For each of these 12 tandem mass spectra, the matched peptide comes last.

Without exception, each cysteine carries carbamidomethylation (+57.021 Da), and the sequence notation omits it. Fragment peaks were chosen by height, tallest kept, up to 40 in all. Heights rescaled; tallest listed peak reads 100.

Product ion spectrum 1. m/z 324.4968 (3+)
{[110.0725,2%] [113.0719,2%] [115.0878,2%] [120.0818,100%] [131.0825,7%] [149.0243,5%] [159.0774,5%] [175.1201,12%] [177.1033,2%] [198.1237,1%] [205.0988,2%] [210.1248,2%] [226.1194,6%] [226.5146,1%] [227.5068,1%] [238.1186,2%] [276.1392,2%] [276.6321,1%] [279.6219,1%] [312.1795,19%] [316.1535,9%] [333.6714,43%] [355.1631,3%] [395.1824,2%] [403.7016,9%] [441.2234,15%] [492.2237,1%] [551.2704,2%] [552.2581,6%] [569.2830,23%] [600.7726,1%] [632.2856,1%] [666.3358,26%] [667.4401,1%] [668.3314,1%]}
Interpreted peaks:
mz,ion
175.1201,y(1)
312.1795,y(2)
441.2234,y(3)
569.2830,y(4)
666.3358,y(5)
333.6714,y(5)²⁺
205.0988,b(2)
551.2704,y(4)-H2O
552.2581,y(4)-NH3
276.1392,y(4)-H2O²⁺
276.6321,y(4)-NH3²⁺
403.7016,y(7)-H2O²⁺
177.1033,a(2)
131.0825,int. GT-CO
159.0774,int. GT
198.1237,int. PQ-CO
226.1194,int. PQ
355.1631,int. PQE
492.2237,int. PQEH
110.0725,imm H
120.0818,imm F
Best match: FGTPQEHR, 99%

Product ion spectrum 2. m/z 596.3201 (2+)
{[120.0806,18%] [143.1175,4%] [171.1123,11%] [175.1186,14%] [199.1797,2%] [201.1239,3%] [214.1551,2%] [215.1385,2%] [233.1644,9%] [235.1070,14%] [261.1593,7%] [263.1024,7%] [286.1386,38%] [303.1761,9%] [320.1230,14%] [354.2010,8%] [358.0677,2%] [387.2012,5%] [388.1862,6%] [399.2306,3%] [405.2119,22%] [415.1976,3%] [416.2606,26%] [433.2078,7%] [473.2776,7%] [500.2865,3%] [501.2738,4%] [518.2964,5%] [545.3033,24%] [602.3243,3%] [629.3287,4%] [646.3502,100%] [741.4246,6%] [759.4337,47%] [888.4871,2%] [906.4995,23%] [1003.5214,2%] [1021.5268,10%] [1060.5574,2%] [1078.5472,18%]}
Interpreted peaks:
mz,ion
175.1186,y(1)
303.1761,y(2)
416.2606,y(3)
545.3033,y(4)
646.3502,y(5)
759.4337,y(6)
906.4995,y(7)
1021.5268,y(8)
1078.5472,y(9)
171.1123,b(2)
286.1386,b(3)
433.2078,b(4)
399.2306,y(3)-NH3
741.4246,y(6)-H2O
888.4871,y(7)-H2O
1003.5214,y(8)-H2O
415.1976,b(4)-H2O
629.3287,b(6)-H2O
143.1175,a(2)
405.2119,a(4)
215.1385,int. LT
233.1644,int. FL-CO
235.1070,int. DF-CO
261.1593,int. FL
263.1024,int. DF
320.1230,int. GDF
120.0806,imm F
Best match: LGDFLTELQR, 99%

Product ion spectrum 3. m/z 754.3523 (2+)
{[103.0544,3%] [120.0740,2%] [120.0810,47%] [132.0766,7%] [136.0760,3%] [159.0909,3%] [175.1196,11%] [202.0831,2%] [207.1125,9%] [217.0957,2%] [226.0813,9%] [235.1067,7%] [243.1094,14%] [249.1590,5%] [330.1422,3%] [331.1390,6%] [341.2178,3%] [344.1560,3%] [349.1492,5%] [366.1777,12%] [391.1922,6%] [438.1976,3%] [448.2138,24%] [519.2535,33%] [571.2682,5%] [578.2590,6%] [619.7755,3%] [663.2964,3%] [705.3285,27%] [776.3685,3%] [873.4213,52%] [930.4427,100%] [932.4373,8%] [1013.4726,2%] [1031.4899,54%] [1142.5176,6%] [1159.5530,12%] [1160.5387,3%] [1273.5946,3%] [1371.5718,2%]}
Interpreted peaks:
mz,ion
175.1196,y(1)
391.1922,y(3)
448.2138,y(4)
519.2535,y(5)
705.3285,y(6)
776.3685,y(7)
873.4213,y(8)
930.4427,y(9)
1031.4899,y(10)
1159.5530,y(11)
1273.5946,y(12)
235.1067,b(2)
349.1492,b(3)
578.2590,b(5)
1013.4726,y(10)-H2O
1142.5176,y(11)-NH3
571.2682,y(11)-H2O²⁺
217.0957,b(2)-H2O
331.1390,b(3)-H2O
207.1125,a(2)
202.0831,int. SN
243.1094,int. NQ
330.1422,int. SNQ
344.1560,int. NQT
120.0810,imm F
159.0909,imm W
Best match: FSNQTGPAWAGSER, 99%

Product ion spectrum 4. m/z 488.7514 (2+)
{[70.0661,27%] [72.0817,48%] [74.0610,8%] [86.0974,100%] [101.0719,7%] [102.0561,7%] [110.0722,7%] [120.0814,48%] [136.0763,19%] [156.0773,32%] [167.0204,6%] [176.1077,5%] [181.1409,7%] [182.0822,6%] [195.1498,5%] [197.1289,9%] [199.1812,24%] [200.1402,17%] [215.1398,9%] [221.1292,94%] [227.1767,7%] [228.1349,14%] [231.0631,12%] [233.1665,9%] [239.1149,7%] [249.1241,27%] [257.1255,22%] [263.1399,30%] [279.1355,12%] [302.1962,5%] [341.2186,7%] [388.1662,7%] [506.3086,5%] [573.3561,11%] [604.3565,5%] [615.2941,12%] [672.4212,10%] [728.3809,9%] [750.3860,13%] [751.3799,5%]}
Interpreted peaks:
mz,ion
156.0773,y(1)
257.1255,y(2)
388.1662,y(3)
615.2941,y(5)
728.3809,y(6)
249.1241,b(2)
239.1149,y(2)-H2O
74.0610,a(1)
221.1292,a(2)
200.1402,int. IN-CO
228.1349,int. IN
341.2186,int. INL
86.0974,imm L/I
110.0722,imm H
120.0814,imm F
Best match: TFINLMTH, 99%

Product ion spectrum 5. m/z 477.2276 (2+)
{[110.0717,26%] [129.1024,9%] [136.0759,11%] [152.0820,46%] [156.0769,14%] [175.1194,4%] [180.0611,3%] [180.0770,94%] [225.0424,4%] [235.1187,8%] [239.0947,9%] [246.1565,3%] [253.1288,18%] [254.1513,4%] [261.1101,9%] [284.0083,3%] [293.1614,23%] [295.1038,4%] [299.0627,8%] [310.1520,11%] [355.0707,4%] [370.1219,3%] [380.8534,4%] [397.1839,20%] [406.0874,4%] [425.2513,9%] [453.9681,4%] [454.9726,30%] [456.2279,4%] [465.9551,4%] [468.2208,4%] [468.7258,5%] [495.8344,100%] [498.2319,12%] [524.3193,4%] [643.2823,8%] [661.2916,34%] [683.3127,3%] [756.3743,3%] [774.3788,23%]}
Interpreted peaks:
mz,ion
156.0769,y(1)
253.1288,y(2)
310.1520,y(3)
397.1839,y(4)
498.2319,y(5)
661.2916,y(6)
774.3788,y(7)
180.0770,b(1)
293.1614,b(2)
456.2279,b(3)
235.1187,y(2)-H2O
643.2823,y(6)-H2O
756.3743,y(7)-H2O
683.3127,b(6)-H2O
152.0820,a(1)
468.2208,parent-H2O²⁺
110.0717,imm H
136.0759,imm Y
468.7258,parent-H2O²⁺ iso1
Best match: [Acetyl]-HLYTSGPH, 99%

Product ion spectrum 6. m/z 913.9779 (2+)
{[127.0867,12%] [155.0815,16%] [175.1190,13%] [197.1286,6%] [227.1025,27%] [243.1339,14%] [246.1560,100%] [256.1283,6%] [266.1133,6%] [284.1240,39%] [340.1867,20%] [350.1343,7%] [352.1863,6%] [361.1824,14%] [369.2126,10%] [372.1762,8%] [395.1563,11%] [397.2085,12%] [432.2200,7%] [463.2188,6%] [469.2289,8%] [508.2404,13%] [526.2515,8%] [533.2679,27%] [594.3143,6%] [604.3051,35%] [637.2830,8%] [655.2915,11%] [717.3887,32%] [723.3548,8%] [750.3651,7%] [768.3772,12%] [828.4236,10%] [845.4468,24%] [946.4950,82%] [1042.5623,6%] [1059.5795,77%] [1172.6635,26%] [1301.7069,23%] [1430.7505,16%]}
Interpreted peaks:
mz,ion
175.1190,y(1)
246.1560,y(2)
361.1824,y(3)
432.2200,y(4)
533.2679,y(5)
604.3051,y(6)
717.3887,y(7)
845.4468,y(8)
946.4950,y(9)
1059.5795,y(10)
1172.6635,y(11)
1301.7069,y(12)
1430.7505,y(13)
155.0815,b(2)
284.1240,b(3)
397.2085,b(4)
526.2515,b(5)
655.2915,b(6)
768.3772,b(7)
828.4236,y(8)-NH3
1042.5623,y(10)-NH3
266.1133,b(3)-H2O
508.2404,b(5)-H2O
637.2830,b(6)-H2O
750.3651,b(7)-H2O
127.0867,a(2)
256.1283,a(3)
369.2126,a(4)
227.1025,int. PE
243.1339,int. EL
340.1867,int. PEL
372.1762,int. ELE
469.2289,int. PELE
Best match: GPELEEILTQLATADAR, 99%

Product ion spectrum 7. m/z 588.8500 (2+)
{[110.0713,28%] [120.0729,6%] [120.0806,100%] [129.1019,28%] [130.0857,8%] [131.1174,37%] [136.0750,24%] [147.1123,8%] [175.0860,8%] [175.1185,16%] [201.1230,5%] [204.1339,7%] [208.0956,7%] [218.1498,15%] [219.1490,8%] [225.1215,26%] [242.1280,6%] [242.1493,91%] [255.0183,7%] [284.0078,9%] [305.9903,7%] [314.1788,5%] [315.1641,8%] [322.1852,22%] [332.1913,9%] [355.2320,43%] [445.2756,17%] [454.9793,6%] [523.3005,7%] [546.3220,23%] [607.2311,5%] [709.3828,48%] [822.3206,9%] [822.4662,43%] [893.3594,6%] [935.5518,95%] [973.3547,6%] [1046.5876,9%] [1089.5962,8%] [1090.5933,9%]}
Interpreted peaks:
mz,ion
147.1123,y(1)
204.1339,y(2)
332.1913,y(3)
445.2756,y(4)
546.3220,y(5)
709.3828,y(6)
822.4662,y(7)
935.5518,y(8)
242.1493,b(2)
355.2320,b(3)
129.1019,y(1)-H2O
130.0857,y(1)-NH3
314.1788,y(3)-H2O
315.1641,y(3)-NH3
1046.5876,y(9)-NH3
523.3005,y(9)-H2O²⁺
225.1215,b(2)-NH3
136.0750,imm Y
Best match: LQLLYTLQGK, 99%

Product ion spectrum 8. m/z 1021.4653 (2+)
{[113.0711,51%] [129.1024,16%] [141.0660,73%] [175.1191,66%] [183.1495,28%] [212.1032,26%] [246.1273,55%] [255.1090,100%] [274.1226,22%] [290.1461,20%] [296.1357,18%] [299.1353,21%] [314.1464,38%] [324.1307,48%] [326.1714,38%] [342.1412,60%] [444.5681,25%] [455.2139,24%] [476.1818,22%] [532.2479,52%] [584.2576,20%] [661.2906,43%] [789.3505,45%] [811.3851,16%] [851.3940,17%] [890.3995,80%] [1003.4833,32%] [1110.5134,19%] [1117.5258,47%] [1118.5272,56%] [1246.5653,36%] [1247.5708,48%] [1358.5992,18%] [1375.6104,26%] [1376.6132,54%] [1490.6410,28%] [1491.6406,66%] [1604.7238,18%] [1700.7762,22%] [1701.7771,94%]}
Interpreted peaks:
mz,ion
175.1191,y(1)
290.1461,y(2)
532.2479,y(4)
661.2906,y(5)
789.3505,y(6)
890.3995,y(7)
1003.4833,y(8)
1117.5258,y(9)
1246.5653,y(10)
1375.6104,y(11)
1490.6410,y(12)
1700.7762,y(14)
141.0660,b(1)
255.1090,b(2)
342.1412,b(3)
324.1307,b(3)-H2O
113.0711,a(1)
314.1464,a(3)
299.1353,int. NSP
326.1714,int. PLD
455.2139,int. PLDE
584.2576,int. PLDEE
1118.5272,y(9) iso1
1247.5708,y(10) iso1
Best match: [Carbamyl]-PNSPLDEENLTQENQDR, 99%

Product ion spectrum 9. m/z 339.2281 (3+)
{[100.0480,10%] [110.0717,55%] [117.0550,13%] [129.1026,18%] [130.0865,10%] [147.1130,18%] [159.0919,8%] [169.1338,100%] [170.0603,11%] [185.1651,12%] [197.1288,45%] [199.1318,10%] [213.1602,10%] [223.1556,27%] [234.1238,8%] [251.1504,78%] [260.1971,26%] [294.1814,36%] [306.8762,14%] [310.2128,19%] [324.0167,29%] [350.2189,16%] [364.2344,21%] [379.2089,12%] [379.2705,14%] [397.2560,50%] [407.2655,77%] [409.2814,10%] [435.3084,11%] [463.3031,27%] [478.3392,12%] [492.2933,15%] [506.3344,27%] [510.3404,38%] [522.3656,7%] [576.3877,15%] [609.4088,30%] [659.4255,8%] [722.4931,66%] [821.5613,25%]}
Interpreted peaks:
mz,ion
147.1130,y(1)
260.1971,y(2)
397.2560,y(3)
199.1318,y(3)²⁺
510.3404,y(4)
609.4088,y(5)
722.4931,y(6)
821.5613,y(7)
306.8762,y(8)³⁺
294.1814,b(3)
407.2655,b(4)
506.3344,b(5)
129.1026,y(1)-H2O
130.0865,y(1)-NH3
379.2705,a(4)
478.3392,a(5)
169.1338,int. PV-CO
185.1651,int. VL-CO
197.1288,int. PV
213.1602,int. VL
223.1556,int. LH-CO
251.1504,int. LH
310.2128,int. PVL
350.2189,int. VLH
364.2344,int. LHL
409.2814,int. PVLV
463.3031,int. LVLH
522.3656,int. PVLVL
659.4255,int. PVLVLH
110.0717,imm H
Best match: PPVLVLHLK, 99%

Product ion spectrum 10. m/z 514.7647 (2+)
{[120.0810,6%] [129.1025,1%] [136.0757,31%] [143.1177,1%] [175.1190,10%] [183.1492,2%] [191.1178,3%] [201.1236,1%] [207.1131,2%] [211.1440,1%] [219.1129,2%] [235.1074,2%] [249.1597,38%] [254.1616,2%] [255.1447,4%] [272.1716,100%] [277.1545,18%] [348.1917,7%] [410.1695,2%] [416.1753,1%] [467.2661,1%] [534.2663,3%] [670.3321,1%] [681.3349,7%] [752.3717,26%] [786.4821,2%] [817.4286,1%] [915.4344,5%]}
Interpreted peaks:
mz,ion
175.1190,y(1)
272.1716,y(2)
534.2663,y(4)
681.3349,y(5)
752.3717,y(6)
915.4344,y(7)
277.1545,b(2)
348.1917,b(3)
254.1616,y(2)-H2O
255.1447,y(2)-NH3
249.1597,a(2)
191.1178,int. AF-CO
207.1131,int. YA-CO
219.1129,int. AF
235.1074,int. YA
410.1695,int. FFD
120.0810,imm F
136.0757,imm Y
Best match: LYAFFDPR, 99%

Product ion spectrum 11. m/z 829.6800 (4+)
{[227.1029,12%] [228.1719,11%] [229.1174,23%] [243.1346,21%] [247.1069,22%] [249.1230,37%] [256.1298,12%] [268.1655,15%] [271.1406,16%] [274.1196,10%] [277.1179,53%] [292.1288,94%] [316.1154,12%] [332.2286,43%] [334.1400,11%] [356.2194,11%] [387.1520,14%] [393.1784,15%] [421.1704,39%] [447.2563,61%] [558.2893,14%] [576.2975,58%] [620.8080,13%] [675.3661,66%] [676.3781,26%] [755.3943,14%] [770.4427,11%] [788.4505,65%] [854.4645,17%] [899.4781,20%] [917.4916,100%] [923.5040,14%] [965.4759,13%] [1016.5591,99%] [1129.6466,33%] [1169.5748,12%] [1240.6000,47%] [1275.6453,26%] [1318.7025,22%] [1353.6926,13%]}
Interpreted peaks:
mz,ion
332.2286,y(3)
447.2563,y(4)
576.2975,y(5)
675.3661,y(6)
788.4505,y(7)
917.4916,y(8)
1016.5591,y(9)
1129.6466,y(10)
558.2893,y(5)-H2O
770.4427,y(7)-H2O
899.4781,y(8)-H2O
227.1029,int. EP
229.1174,int. EV
243.1346,int. EL
249.1230,int. FE-CO
256.1298,int. PAS
274.1196,int. SGF-H2O
277.1179,int. FE
292.1288,int. SGF
316.1154,int. GEE
334.1400,int. GFE
387.1520,int. GEEA
421.1704,int. SGFE
Best match: VPSDKSGFEPASLKEEVGEEAIVELVEN[Deamidated]GKK, 90%

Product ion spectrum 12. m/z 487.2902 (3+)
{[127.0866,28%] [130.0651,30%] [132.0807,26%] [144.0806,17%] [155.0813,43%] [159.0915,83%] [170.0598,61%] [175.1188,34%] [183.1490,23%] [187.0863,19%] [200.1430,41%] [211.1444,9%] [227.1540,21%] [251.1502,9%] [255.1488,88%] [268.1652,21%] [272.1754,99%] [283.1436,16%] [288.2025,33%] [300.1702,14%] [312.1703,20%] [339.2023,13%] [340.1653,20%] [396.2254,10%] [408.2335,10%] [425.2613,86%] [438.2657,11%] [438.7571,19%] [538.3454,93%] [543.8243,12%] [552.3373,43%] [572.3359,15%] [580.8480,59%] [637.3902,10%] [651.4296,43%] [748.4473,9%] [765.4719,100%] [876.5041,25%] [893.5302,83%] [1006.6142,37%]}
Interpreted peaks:
mz,ion
175.1188,y(1)
288.2025,y(2)
425.2613,y(3)
538.3454,y(4)
651.4296,y(5)
765.4719,y(6)
893.5302,y(7)
1006.6142,y(8)
552.3373,y(9)²⁺
580.8480,y(10)²⁺
637.3902,y(11)²⁺
300.1702,b(2)
408.2335,y(3)-NH3
748.4473,y(6)-NH3
876.5041,y(7)-NH3
438.7571,y(7)-NH3²⁺
543.8243,y(9)-NH3²⁺
572.3359,y(10)-NH3²⁺
272.1754,a(2)
127.0866,int. GP-CO
155.0813,int. GP
183.1490,int. PL-CO
211.1444,int. PL
251.1502,int. LH
268.1652,int. LGP
339.2023,int. PLQ
396.2254,int. GPLQ
159.0915,imm W
Best match: WLGPLQNLLHIR, 99%

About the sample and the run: Source organism: Homo sapiens. Dissociation method: HCD.